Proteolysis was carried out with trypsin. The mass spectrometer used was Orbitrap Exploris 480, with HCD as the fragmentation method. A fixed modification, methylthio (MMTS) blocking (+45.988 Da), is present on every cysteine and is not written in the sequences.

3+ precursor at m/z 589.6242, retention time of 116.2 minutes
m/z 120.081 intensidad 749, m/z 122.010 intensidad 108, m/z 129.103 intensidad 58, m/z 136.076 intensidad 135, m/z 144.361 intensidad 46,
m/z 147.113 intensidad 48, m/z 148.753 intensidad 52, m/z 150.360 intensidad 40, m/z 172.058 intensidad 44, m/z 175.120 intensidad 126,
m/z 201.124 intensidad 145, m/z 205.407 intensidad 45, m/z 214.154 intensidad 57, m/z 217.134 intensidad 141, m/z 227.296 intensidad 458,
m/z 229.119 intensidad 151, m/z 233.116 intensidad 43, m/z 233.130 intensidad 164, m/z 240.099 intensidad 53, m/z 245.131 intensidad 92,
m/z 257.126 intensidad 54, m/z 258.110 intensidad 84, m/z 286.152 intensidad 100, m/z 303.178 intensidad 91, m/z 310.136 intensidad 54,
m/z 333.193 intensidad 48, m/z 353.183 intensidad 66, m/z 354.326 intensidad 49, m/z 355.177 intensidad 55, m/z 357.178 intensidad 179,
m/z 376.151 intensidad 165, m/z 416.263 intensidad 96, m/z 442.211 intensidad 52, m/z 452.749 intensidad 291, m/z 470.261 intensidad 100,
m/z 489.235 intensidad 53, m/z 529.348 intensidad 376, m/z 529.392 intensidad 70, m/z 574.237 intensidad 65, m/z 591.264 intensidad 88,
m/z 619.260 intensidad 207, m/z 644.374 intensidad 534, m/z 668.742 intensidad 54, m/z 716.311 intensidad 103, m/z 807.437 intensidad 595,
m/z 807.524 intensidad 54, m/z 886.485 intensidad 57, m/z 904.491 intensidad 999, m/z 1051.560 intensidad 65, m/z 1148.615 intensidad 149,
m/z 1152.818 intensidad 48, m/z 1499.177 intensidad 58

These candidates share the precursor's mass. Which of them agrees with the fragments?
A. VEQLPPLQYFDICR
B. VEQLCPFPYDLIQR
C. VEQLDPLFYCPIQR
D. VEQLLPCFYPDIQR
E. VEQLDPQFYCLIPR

B. Count of matched b and y ions: 4 for A, 15 for B, 6 for C, 6 for D and 4 for E.

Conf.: confident, 99%
Fragment ions:
| m/z | ion |
|---|---|
| 120.081 | immonium F |
| 136.076 | immonium Y |
| 175.120 | y1 |
| 201.124 | a2 |
| 217.134 | int PF-CO |
| 229.119 | b2 |
| 240.099 | int EQ-H2O |
| 245.131 | int PF |
| 258.110 | int EQ |
| 286.152 | y2-NH3 |
| 303.178 | y2 |
| 357.178 | b3 |
| 376.151 | int PYD |
| 416.263 | y3 |
| 452.749 | y7 2+ |
| 470.261 | b4 |
| 489.235 | int PYDL |
| 529.348 | y4 |
| 591.264 | a5 |
| 619.260 | b5 |
| 644.374 | y5 |
| 716.311 | b6 |
| 807.437 | y6 |
| 886.485 | y7-H2O |
| 904.491 | y7 |
| 1051.560 | y8 |
| 1148.615 | y9 |